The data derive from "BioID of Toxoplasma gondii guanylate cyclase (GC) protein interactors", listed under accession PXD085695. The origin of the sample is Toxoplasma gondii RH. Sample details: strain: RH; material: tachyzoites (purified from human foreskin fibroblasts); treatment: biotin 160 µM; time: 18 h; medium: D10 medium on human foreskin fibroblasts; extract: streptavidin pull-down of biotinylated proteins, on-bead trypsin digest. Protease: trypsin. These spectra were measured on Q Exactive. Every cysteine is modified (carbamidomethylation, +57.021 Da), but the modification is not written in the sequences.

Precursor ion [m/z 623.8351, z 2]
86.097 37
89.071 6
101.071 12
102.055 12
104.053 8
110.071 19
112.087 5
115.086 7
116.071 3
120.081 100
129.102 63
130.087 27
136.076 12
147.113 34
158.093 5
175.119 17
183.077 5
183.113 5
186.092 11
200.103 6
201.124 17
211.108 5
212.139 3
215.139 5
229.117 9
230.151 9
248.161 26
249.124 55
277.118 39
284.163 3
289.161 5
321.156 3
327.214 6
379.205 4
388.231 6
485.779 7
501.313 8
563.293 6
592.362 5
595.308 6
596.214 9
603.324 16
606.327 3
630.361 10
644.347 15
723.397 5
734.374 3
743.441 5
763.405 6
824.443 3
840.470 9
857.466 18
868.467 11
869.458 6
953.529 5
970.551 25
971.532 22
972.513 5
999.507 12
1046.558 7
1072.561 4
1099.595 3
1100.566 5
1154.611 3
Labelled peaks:
147.113 → y1 +K
248.161 → y2 +T
379.205 → y3 +M
644.347 → y6 +PPA
857.466 → y8 +GR
970.551 → y9 +L
485.779 → y9++
1099.595 → y10 +E
277.118 → b2 +FE
603.324 → b5 +LGR
868.467 → b8 +PPA
999.507 → b9 +M
1100.566 → b10 +T
129.102 → y1-H2O
130.087 → y1-NH3
230.151 → y2-H2O
953.529 → y9-NH3
249.124 → a2
840.470 → a8
1072.561 → a10
327.214 → internal LGR
86.097 → Imm-L/I
102.055 → Imm-E
104.053 → Imm-M
112.087 → Imm-R-NH3
120.081 → Imm-F
Proposed peptides:
1. FELGRPPAMTK (confidence 99%)
Mods: none | Calculated monoisotopic mass: 1245.6540 Da | Matched intensity: 67% | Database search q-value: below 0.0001 | Protein match: 40S ribosomal protein S8 (BN1205_006420, B6KGK3) | Protein positions: 27-37 | Species: Toxoplasma gondii | Neutral mass: 1245.656 Da
Another precursor seems to contribute: VEQGTAKPNEAIEIVGGR/3 at m/z 623.34, with y1 175.119, b2 229.117, y3 289.161, y4 388.231, y5 501.313, y6 630.361, y7 743.441, y11 1154.611